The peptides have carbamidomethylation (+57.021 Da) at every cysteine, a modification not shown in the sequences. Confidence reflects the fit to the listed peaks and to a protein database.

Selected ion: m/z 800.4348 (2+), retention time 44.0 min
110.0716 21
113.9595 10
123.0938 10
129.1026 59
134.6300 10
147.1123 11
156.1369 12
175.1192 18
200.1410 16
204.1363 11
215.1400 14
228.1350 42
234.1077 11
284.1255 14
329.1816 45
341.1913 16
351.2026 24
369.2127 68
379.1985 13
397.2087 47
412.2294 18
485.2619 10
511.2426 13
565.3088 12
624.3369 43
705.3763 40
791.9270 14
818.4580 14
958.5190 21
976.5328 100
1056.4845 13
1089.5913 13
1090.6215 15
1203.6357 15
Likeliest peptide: (pyro)-QATINIGTIGHVAHGK
How sure: 99%
PTMs: cyclisation to pyroglutamate on the N-terminus; Chemical formula: C70H114N22O21; Monoisotopic mass: 1598.8529 Da; Precursor error: +1.3 ppm; Backbone bonds with an ion: 10 of 15; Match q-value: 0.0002; Observed mass: 1598.855 Da; Order not fixed by the main ion series: Q1-T3, G7-T8, G10-V12
Ions assigned: 110.0716 immonium H, 129.1026 y1-H2O, 147.1123 y1, 200.1410 int(IN-CO), 204.1363 y2, 215.1400 int(TI), 228.1350 int(IN), 284.1255 b3, 329.1816 int(TIN), 341.1913 y3, 369.2127 a4, 379.1985 b4-H2O, 397.2087 b4, 412.2294 y4, 511.2426 b5, 624.3369 b6, 705.3763 y7, 791.9270 p-NH3++, 818.4580 y8, 958.5190 y10-H2O, 976.5328 y10, 1203.6357 y12

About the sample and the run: Source species: Homo sapiens. Experimental condition: run type: fraction series; material: kidney cortex biopsy, pooled; fraction: gel slice 13. Protease for the digest: trypsin. Instrument for these spectra: Q Exactive HF.